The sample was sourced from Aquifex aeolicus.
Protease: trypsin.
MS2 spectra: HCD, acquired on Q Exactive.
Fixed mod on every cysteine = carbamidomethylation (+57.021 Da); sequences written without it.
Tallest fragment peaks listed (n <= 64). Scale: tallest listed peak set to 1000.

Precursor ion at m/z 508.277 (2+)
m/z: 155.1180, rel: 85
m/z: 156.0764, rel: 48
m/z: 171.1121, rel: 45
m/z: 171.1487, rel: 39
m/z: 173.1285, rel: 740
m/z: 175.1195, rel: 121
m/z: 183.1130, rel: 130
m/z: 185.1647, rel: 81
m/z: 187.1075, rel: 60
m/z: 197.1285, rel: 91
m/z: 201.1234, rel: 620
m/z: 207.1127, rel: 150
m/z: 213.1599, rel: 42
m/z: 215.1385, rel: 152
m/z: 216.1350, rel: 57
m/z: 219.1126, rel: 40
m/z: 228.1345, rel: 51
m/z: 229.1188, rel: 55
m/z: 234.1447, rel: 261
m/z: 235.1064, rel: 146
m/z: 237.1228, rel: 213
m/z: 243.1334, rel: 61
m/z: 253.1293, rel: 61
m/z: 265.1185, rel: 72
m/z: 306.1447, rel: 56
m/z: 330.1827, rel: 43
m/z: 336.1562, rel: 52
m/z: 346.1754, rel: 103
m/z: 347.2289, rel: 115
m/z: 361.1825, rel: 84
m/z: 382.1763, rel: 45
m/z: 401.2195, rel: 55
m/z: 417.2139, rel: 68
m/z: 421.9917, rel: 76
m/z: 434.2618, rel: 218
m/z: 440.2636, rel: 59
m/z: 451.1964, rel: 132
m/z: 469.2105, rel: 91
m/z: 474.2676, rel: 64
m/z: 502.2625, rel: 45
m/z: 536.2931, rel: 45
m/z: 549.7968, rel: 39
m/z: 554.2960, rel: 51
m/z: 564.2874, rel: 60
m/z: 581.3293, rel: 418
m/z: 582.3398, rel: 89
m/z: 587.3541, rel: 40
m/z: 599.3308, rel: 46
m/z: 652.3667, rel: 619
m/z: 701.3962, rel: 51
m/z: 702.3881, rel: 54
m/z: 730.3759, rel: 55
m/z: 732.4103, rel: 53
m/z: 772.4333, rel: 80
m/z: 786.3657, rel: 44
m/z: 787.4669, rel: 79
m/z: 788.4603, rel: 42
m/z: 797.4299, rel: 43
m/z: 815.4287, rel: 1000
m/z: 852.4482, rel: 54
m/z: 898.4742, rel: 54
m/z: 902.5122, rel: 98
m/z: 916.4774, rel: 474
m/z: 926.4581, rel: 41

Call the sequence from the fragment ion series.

With m/z 508.277 and charge 2+, the precursor has a neutral mass of 1014.539 Da.

y-ion series, C-terminus onward, starting at 19.018 (water plus a proton):
y2 234.1447: +215.1269 = a gap, perhaps K + S
y3 347.2289: +113.0842 = L/I
y4 434.2618: +87.0329 = S
y5 581.3293: +147.0675 = F
y6 652.3667: +71.0374 = A
y7 815.4287: +163.0620 = Y
y8 916.4774: +101.0487 = T
Subtract the last y ion from the whole peptide (MH+): 99.07 = V

Together the steps give VTYAFSL[gap 215.1269], with each open stretch written as its mass. Read L as L or I.

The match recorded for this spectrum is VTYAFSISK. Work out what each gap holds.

215.1269: SK, 215.127 by calculation
Whole peptide: calculated 1014.539 Da, measured 1014.539.

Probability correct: 0.99
What each peak is:
- a2, 173.1285
- b2-H2O, 183.1130
- b2, 201.1234
- int. YA-CO, 207.1127
- y2-H2O, 216.1350
- int. AF, 219.1126
- y2, 234.1447
- int. YA, 235.1064
- int. TY-CO, 237.1228
- int. TY, 265.1185
- int. AFS, 306.1447
- int. TYA, 336.1562
- b3-H2O, 346.1754
- y3, 347.2289
- int. YAF, 382.1763
- b4-H2O, 417.2139
- y4, 434.2618
- int. YAFS, 469.2105
- b5-H2O, 564.2874
- y5, 581.3293
- y6, 652.3667
- y7, 815.4287
- y8-H2O, 898.4742
- y8, 916.4774